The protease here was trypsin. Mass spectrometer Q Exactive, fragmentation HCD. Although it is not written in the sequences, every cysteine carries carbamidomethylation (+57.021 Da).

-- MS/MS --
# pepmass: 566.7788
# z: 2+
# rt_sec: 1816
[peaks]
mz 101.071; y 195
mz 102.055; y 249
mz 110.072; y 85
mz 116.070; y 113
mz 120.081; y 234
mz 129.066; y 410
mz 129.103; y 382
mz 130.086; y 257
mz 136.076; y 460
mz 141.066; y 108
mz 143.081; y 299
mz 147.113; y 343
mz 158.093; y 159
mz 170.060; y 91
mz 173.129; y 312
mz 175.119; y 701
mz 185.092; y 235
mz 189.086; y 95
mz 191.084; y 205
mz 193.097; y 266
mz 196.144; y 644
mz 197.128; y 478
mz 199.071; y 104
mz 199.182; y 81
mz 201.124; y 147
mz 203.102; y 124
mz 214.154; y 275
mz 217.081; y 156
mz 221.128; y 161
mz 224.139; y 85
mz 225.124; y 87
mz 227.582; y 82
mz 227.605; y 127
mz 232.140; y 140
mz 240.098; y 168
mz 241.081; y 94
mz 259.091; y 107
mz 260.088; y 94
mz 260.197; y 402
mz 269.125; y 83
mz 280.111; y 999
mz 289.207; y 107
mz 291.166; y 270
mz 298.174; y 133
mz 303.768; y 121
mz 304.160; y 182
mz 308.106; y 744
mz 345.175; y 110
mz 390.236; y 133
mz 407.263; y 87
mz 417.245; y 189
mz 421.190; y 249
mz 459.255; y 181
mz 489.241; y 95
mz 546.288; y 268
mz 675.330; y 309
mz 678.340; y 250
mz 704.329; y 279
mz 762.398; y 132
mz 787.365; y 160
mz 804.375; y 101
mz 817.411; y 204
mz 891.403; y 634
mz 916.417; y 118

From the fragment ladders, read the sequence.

Precursor m/z = 566.7788, charge = 2+, neutral mass = 1131.543 Da.

y series, reading in from the C-terminus, initial value water plus a proton (19.018):
y1 175.119: +156.101 = R
y2 304.160: +129.041 = E
y3 417.245: +113.085 = L/I
y4 546.288: +129.043 = E
y5 675.330: +129.042 = E
y6 804.375: +129.045 = E
y7 891.403: +87.028 = S
Remaining mass between the last y ion and MH+: 241.15 = a gap that may be L/I + Q (this step gives no order)

Result: <gap 241.15>SEEELER, incomplete where a mass is shown. Each L may be isoleucine.

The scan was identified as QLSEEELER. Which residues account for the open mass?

QL weighs 241.143, for the gap of 241.15.
Peptide mass: 1131.541 Da (calculated).

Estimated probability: 0.99
Ions assigned:
175.119,y1
891.403,y7
675.330,y5
214.154,a2
546.288,y4
102.055,E immonium
101.071,a1
417.245,y3
304.160,y2
158.093,y1-NH3
804.375,y6
225.124,b2-NH3
224.139,b2-H2O